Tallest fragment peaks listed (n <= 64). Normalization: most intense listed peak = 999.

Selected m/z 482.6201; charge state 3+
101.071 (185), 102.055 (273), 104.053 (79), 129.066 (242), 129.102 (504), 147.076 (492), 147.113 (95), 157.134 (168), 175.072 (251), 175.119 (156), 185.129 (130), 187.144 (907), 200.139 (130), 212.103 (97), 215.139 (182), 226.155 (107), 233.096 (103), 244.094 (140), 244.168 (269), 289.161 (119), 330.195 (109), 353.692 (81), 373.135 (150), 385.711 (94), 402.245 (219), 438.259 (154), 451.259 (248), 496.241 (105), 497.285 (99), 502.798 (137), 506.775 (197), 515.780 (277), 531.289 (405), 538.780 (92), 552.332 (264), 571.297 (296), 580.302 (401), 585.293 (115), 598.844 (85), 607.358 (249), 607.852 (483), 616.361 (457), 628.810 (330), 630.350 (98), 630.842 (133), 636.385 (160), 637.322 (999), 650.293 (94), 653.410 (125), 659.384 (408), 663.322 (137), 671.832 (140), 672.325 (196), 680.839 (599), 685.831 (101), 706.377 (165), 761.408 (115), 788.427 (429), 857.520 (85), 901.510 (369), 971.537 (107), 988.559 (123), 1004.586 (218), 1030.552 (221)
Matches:
1. TLQVFTVRKEPK, very high, 99%
Molecular formula: C66H112N18O18; Monoisotopic mass: 1444.8402 Da; Mass error: -1.2 ppm; Share of listed intensity explained: 30%; Bonds covered: 6 of 11; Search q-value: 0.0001; Observed mass: 1444.838 Da; Residues whose order the peaks leave open: T1-L2, T6-E10
Peak labels:
147.113 → y1+ +K
244.168 → y2+ +P
857.520 → y7+
1004.586 → y8+ +F
502.798 → y8++
552.332 → y9++ +V
616.361 → y10++ +Q
215.139 → b2+ +TL
129.102 → y1-H2O+
226.155 → y2-H2O+
607.358 → y10-H2O++
607.852 → y10-NH3++
187.144 → a2+
101.071 → Imm-Q
102.055 → Imm-E
Looks chimeric with: SSNEELEKELNR (3+), giving b2+ 175.072, y1+ 175.119, y2+ 289.161, y3+ 402.245, y4+ 531.289, y5+ 659.384, y6+ 788.427, y7+ 901.510, y8+ 1030.552

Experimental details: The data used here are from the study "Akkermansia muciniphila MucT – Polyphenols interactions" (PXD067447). The sample derives from Akkermansia muciniphila ATCC BAA-835. The sample: strain: MucT (ATCC BAA-835); material: cells; medium: basal medium; treatment: vehicle control; time: 21 h. Proteolysis was carried out with trypsin. MS instrument: Orbitrap Exploris 480 | fragmentation: HCD.